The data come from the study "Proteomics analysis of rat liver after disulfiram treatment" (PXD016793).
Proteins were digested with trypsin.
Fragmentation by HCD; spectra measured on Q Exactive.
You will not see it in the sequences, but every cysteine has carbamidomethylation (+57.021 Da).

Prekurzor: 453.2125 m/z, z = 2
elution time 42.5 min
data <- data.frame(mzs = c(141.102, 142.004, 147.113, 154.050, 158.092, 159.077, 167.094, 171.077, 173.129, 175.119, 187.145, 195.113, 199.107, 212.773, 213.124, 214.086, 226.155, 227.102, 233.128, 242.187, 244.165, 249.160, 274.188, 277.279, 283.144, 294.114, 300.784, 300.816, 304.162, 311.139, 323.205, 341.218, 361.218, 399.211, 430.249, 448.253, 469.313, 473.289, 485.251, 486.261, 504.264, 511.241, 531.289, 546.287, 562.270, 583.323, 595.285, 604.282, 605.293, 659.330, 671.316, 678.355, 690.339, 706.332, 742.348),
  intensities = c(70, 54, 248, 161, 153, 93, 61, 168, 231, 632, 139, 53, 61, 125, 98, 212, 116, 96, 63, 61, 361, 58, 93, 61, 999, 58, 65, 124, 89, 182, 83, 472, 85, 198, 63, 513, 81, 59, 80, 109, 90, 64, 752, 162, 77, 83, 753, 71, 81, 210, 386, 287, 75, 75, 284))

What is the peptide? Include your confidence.
#1 YFM(+15.99)SSVR	confident, 99%

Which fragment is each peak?
283.144: a2, 595.285: y5, 531.289: y5-CH4SO, 175.119: y1, 448.253: y4, 678.355: y6-CH4SO, 742.348: y6, 311.139: b2, 158.092: y1-NH3, 274.188: y2, 361.218: y3, 430.249: y4-H2O

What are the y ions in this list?
y1, y2, y3, y4, y5 and y6.

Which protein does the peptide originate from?
Mannose-binding protein C (Mbl2, P08661), residues 134 to 140; number of other genes with the same peptide: 1.